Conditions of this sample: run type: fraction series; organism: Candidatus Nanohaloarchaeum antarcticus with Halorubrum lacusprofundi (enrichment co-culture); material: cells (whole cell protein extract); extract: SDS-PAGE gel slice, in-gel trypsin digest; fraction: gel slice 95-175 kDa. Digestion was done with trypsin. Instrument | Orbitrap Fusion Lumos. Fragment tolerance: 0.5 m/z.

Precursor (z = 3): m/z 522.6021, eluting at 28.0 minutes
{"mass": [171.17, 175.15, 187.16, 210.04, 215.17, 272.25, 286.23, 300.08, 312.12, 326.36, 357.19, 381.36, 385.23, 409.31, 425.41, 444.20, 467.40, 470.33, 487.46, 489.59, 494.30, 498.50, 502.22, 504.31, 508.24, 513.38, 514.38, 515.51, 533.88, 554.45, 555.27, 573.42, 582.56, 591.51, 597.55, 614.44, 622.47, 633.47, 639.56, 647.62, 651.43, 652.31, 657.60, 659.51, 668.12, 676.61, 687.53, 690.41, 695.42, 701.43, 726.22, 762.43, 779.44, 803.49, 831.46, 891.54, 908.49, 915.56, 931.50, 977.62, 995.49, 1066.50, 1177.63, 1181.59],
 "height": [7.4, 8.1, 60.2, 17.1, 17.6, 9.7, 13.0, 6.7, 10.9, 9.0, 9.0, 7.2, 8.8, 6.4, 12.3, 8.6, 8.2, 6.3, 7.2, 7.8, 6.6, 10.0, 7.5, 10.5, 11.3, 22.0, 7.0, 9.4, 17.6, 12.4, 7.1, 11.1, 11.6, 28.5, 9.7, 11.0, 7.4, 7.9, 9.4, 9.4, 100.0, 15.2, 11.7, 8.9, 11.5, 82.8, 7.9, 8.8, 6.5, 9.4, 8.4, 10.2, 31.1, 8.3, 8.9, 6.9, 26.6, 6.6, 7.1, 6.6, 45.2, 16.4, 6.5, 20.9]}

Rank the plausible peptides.
TIGLDASEQPELHR - secure, 99%

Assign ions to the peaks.
y1 175.15 | a2 187.16 | b2 215.17 | b3 272.25 | b6(2+) 286.23 | y2 312.12 | y5(2+) 326.36 | b4 385.23 | y3 425.41 | y8(2+) 498.50 | y9(2+) 533.88 | y4 554.45 | y10(2+) 591.51 | y5-H2O 633.47 | y5 651.43 | y5 iso1 652.31 | y12(2+) 676.61 | b13-H2O(2+) 687.53 | y6-NH3 762.43 | y6 779.44 | y7-NH3 891.54 | y7 908.49 | b9 915.56 | y8 995.49 | y9 1066.50 | y10 1181.59

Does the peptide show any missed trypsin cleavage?
Missed cleavages: none.

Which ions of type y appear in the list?
y1, y2, y3, y4, y5, y6, y7, y8, y9, y10 and y12.

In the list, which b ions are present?
b2, b3, b4, b6 and b9.